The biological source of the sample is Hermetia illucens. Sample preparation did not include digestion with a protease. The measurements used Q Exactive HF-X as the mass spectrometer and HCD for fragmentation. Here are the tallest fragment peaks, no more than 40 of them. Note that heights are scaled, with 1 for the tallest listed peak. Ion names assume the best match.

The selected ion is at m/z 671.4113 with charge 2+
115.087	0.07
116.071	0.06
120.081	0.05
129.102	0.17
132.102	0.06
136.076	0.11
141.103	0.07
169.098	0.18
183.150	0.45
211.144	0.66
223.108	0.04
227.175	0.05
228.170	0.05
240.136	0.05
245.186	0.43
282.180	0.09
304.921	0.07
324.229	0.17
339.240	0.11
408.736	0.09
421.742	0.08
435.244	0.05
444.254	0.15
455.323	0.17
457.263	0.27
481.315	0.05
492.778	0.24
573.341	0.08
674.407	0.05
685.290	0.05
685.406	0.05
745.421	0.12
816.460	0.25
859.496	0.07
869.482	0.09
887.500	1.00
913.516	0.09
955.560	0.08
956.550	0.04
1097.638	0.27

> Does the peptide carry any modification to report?
None.

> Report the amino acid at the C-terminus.
Leucine or isoleucine (L/I)

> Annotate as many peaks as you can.
132.102 y1 | 136.076 imm(Y) | 141.103 a2 | 169.098 b2 | 183.150 internal PL-CO | 211.144 internal PL | 227.175 y2-H2O | 240.136 internal AAP | 245.186 y2 | 282.180 b3 | 324.229 internal PLL | 339.240 internal PLK | 408.736 b8 2+ | 435.244 b9-H2O 2+ | 444.254 b9 2+ | 455.323 y4 | 492.778 b10 2+ | 573.341 b5 | 745.421 b7 | 816.460 b8 | 869.482 b9-H2O | 887.500 b9 | 1097.638 b11

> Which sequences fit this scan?
APLKYTAAAPLLL (very strong)

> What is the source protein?
Uncharacterized protein (HERILL_LOCUS5708, A0A7R8UKU6), residues 99 to 111.